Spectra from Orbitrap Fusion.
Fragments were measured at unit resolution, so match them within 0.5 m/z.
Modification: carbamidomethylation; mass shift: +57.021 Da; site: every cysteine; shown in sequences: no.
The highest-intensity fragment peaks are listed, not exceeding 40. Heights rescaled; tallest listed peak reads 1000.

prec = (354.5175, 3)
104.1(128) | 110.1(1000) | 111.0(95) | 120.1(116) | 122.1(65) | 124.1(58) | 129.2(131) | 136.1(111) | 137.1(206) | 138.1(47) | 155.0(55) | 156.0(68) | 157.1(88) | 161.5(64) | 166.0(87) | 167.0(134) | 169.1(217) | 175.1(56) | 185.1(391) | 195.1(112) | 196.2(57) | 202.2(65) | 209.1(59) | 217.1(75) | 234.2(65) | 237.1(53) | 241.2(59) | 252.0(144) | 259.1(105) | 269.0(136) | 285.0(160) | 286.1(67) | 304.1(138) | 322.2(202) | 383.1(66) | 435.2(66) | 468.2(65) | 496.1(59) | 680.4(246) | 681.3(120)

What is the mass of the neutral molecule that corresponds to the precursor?
1060.531 Da, which is the difference m/z − 1.00728 multiplied by 3.

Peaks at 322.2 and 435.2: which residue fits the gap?
A difference of 113.0 is observed; it matches leucine or isoleucine (L/I), residue mass 113.1.

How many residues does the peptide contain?
It has 9 residues.

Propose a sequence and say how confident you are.
IMHGGMIHR[+10.0083] [0.98]

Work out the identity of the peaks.
H immonium (110.1) | y1 (185.1) | y6 (680.4) | y2 (322.2) | y2-18 (304.1) | y1-18 (167.0) | M immonium (104.1) | y6+i (681.3) | a2 (217.1) | y3 (435.2) | y2^2 (161.5) | b5 (496.1)

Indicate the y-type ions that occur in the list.
y1, y2, y3 and y6.

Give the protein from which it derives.
Peripheral plasma membrane protein CASK (CASK, O14936), residues 518 to 526.

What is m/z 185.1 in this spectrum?
mz=185.1; ion=y1; description=the last residue (R), charge 1+